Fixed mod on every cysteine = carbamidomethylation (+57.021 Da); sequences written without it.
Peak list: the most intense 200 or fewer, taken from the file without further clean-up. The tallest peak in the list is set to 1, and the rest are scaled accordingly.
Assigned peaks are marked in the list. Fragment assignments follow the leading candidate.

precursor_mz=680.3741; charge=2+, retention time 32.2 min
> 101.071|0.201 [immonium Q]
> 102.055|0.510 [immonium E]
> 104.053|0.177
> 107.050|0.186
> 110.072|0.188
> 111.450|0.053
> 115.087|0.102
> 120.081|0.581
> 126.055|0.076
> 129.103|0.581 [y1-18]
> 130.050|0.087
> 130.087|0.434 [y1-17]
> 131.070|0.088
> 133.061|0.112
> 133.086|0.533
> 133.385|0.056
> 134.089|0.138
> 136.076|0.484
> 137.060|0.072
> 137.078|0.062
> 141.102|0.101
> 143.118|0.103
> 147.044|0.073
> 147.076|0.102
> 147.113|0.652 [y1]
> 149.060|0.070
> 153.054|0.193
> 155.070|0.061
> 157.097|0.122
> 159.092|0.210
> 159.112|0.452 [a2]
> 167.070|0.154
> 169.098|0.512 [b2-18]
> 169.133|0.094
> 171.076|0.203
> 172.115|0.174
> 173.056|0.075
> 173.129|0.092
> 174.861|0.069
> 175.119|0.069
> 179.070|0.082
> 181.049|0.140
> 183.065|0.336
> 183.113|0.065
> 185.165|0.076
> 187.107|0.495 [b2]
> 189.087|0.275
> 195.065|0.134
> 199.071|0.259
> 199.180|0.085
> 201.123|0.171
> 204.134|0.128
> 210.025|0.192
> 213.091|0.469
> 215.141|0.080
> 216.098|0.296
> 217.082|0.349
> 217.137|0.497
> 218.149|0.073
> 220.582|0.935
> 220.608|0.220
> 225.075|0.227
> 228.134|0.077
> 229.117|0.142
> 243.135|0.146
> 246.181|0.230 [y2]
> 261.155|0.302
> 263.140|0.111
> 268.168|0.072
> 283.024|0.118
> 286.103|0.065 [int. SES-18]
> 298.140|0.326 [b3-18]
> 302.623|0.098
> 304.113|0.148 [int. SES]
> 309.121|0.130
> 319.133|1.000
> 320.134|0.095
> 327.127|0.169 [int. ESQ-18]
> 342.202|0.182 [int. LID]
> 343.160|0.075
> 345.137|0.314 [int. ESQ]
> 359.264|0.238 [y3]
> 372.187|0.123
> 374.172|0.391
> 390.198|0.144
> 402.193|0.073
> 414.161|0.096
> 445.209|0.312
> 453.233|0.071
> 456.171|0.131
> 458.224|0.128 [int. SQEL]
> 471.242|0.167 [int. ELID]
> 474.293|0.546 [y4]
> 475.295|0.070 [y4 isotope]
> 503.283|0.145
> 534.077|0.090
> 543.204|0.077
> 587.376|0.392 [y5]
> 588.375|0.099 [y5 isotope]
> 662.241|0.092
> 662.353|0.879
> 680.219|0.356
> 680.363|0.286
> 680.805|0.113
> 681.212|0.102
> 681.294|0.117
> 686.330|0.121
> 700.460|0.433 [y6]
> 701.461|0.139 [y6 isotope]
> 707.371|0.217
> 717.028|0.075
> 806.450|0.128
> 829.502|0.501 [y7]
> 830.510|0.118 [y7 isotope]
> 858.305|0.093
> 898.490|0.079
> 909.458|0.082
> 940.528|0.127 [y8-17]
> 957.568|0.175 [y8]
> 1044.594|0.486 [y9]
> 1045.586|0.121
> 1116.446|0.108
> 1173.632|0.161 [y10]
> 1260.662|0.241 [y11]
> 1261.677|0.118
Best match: VSESQELIDLVK [confident, 99%]
Explained intensity: 35%
Cleavages seen: 11 of 11
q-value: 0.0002
Protein's organism: Plasmodium falciparum
Measured neutral mass: 1358.734 Da
Stretches of unproven order: none

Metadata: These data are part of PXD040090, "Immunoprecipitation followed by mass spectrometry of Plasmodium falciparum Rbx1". This one is from Plasmodium falciparum 3D7. Recorded for this sample: treatment: Myc-Trap immunoprecipitation; extract: anti-Myc immunoprecipitate eluate. Enzymatic digestion was performed using trypsin. Mass spectrometer Q Exactive HF, fragmentation HCD.